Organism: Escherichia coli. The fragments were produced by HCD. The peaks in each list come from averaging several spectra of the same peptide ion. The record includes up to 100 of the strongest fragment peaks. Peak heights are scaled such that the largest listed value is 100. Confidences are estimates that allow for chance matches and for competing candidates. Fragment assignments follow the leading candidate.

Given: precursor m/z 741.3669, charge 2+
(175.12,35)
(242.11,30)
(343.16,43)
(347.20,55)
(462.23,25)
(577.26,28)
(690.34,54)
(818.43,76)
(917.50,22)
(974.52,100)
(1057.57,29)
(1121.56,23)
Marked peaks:
175.12 → y1+
242.11 → b3-H2O+
343.16 → b4-H2O+
347.20 → y3+
462.23 → y4+
577.26 → y5+
690.34 → y6+
818.43 → y7+
917.50 → y8+
974.52 → y9+
1057.57 → y10-CH4SO+
1121.56 → y10+
Top candidate: GTTTM[Oxidation]GVKLDDATR (prob. 99%)
Modified residues: oxidation on M5 | Elemental formula: C59H104N18O24S | Bonds covered: 9 of 13 | From protein: Bifunctional protein PutA (putA, P09546) | Order not fixed by the main ion series: G1-T4, A12-T13